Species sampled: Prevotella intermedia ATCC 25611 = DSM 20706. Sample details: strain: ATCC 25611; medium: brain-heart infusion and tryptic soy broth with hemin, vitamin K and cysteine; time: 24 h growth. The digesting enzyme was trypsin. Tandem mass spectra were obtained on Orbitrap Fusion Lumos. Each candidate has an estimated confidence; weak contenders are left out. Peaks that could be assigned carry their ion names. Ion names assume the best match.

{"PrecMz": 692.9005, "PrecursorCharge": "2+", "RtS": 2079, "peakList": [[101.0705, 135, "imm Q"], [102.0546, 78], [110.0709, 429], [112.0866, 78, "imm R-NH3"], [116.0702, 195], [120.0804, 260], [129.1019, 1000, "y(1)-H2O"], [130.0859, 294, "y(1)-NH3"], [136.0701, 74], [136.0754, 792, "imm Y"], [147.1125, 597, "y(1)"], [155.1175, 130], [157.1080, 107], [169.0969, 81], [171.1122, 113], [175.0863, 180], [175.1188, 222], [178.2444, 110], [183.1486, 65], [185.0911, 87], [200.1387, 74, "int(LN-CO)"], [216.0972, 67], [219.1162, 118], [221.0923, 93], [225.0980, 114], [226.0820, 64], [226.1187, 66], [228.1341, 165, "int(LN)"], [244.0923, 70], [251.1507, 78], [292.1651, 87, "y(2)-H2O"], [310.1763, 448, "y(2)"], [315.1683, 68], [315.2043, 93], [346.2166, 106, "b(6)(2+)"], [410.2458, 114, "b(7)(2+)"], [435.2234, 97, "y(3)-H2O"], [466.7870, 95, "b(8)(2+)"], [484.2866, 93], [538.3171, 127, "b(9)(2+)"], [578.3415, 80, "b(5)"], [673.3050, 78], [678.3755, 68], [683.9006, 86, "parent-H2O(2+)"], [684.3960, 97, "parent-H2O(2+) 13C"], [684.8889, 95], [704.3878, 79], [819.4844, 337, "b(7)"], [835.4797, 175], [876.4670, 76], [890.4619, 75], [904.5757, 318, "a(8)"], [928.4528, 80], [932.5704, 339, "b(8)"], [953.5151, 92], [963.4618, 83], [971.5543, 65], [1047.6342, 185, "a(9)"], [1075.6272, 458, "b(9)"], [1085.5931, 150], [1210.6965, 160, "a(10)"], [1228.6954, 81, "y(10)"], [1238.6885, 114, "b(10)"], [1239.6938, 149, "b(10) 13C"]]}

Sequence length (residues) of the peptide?
Its length is 11 residues.

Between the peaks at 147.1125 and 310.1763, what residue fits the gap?
The gap comes to 163.0638. The residue that fits is tyrosine (Y), residue mass 163.0633.

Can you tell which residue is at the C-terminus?
K, that is, lysine.

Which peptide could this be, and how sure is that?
{"RPPLNLQLE[+14.0157]YK": "90%"}